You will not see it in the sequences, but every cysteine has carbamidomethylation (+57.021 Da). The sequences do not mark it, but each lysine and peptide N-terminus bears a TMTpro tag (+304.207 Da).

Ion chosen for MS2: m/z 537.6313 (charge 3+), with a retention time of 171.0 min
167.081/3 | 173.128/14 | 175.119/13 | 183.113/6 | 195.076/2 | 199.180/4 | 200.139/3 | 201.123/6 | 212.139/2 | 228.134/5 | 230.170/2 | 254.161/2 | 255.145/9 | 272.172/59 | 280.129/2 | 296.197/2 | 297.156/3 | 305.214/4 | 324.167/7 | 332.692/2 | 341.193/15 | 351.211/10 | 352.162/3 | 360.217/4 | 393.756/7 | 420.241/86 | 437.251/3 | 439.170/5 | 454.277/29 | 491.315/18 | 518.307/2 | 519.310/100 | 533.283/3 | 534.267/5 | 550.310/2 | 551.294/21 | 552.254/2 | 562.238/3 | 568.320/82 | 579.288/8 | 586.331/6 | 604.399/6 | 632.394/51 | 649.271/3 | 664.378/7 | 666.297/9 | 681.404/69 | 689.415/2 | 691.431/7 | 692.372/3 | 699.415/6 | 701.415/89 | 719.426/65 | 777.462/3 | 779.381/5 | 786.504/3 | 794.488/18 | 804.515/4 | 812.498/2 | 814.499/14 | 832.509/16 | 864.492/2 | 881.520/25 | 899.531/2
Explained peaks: internal LS-28 at 173.128, y1 at 175.119, internal LS-18 at 183.113, internal LN-28 at 200.139, internal LS at 201.123, internal LN at 228.134, y2-18 at 254.161, y2-17 at 255.145, y2 at 272.172, intact tag at 305.214, y3-98 at 341.193, b1 at 420.241, y3 at 439.170, y4-98 at 454.277, a2 at 491.315, b2 at 519.310, y4 at 552.254, y5-98 at 568.320, a3 at 604.399, b3 at 632.394, y5-17 at 649.271, y5 at 666.297, y6-98 at 681.404, a4 at 691.431, b4-18 at 701.415, b4 at 719.426, y6 at 779.381, y7-98 at 794.488, a5 at 804.515, b5-18 at 814.499, b5 at 832.509, y8-98 at 881.520
Rank 1: DVLSLLNLS[Phospho]PR [0.99]
Modifications: phosphorylation on S9 | Monoisotopic mass: 1609.8765 Da | Error: -2.8 ppm | Protein: Tetratricopeptide repeat protein 28 (TTC28, Q96AY4) | Position in protein: 2390-2400 | Observed mass: 1609.872 Da

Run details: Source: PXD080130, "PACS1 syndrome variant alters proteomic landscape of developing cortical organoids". Sampled organism(s): Homo sapiens. The sample: material: cortical organoids. Cleavage enzyme: trypsin. Instrument = Orbitrap Fusion Lumos; fragmentation = HCD.